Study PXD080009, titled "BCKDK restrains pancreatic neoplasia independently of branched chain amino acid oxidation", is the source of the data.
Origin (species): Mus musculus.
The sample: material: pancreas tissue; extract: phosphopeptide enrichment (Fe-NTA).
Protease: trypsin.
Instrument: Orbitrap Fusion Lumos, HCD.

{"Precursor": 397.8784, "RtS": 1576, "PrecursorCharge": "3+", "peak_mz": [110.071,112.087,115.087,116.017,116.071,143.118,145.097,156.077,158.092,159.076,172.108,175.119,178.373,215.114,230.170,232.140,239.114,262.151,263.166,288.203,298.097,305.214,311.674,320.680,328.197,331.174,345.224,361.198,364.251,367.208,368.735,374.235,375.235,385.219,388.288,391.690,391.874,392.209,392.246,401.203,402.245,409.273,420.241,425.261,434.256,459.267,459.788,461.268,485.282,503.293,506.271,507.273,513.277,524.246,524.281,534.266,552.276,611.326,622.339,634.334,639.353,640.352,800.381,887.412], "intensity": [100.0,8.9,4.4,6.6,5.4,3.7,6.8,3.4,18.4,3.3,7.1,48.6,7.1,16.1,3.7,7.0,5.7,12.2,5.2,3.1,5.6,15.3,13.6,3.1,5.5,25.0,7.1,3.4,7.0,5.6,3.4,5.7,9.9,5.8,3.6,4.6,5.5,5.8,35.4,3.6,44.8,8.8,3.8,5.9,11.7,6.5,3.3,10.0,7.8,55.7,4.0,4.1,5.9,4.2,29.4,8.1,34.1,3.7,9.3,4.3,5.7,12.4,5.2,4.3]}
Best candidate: [+304.2071]-SC[+57.0215]HTGLGR
ID confidence: 0.98
Modified residues: a TMTpro tag on the N-terminus and carbamidomethylation on C2
Molecular formula: C42[13C]7H83N15[15N]2O15S
Monoisotopic mass: 1190.6151 Da
Mass error: -1.4 ppm
Order not fixed by the main ion series: none
Identified fragments: 110.071 imm H; 112.087 imm R-NH3; 158.092 y1-NH3+; 159.076 int(TG); 175.119 y1+; 215.114 y2-NH3+; 232.140 y2+; 239.114 int(HT); 298.097 int(C[+57.0215]H); 305.214 tag ion; 311.674 y6-H2O++; 320.680 y6++; 328.197 y3-NH3+; 345.224 y3+; 364.251 a1+; 385.219 y4-NH3+; 391.690 y7-H2O++; 391.874 precursor-H2O+++; 392.209 precursor-H2O+++ isotope; 392.246 b1+; 402.245 y4+; 485.282 y5-H2O+; 503.293 y5+; 524.281 a2+; 534.266 b2-H2O+; 552.276 b2+; 622.339 y6-H2O+; 640.352 y6+; 800.381 y7+